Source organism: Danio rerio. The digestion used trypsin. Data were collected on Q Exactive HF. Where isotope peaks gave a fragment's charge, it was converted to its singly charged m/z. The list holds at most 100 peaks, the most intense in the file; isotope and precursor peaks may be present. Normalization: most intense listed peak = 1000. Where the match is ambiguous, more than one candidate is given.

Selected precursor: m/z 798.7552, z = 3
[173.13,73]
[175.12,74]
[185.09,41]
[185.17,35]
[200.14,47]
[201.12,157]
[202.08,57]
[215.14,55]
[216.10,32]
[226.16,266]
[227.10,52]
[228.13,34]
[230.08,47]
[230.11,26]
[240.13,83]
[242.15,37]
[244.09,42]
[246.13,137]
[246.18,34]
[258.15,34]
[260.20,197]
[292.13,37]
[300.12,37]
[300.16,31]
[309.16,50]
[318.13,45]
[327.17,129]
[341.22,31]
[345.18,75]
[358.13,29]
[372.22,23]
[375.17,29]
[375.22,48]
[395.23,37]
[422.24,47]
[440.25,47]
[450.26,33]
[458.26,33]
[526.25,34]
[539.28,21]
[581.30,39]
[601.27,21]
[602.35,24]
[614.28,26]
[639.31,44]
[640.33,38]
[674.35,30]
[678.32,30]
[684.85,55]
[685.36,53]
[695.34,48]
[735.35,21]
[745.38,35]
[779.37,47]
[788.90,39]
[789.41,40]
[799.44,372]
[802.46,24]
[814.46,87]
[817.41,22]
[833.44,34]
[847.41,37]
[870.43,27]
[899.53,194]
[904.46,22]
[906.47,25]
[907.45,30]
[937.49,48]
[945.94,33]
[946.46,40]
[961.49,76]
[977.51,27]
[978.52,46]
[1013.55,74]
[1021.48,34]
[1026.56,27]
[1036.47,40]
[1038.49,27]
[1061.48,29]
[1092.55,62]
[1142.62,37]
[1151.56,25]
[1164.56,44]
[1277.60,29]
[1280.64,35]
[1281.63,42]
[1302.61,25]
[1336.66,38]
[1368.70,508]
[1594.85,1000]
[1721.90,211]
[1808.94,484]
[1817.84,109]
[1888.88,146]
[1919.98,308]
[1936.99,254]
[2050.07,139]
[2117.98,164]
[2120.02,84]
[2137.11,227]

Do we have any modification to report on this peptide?
Negative.

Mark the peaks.
173.13 int(SL-CO)
185.09 int(PS)
200.14 int(LN-CO)
201.12 int(SL)
216.10 int(QS)
226.16 int(PK)
227.10 int(PE)
228.13 int(LN)
240.13 b3-H2O
242.15 int(LQ)
244.09 int(EN)
258.15 b3
260.20 y2
327.17 b4-H2O
341.22 int(LNI)
345.18 b4
375.22 y3
440.25 b5-H2O
450.26 y8++
458.26 b5
602.35 y5
640.33 int(PSLNID)
684.85 y12++
695.34 int(PKPEEN)
788.90 y14-NH3++
789.41 y14-NH3++ isotope
802.46 y7
899.53 y8
1013.55 y9
1026.56 b11
1142.62 y10
1368.70 y12
1721.90 y16
1808.94 y17
1919.98 y18-NH3
1936.99 y18
2050.07 y19
2137.11 y20

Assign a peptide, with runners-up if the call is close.
GSLSLQSGAPKPEENPSLNIDLK
How sure: near certain, 99%
Also possible: nothing close

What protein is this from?
AP-3 complex subunit mu-1 isoform X1 (ap3m1, A0AC58GZZ4), residues 359 to 381.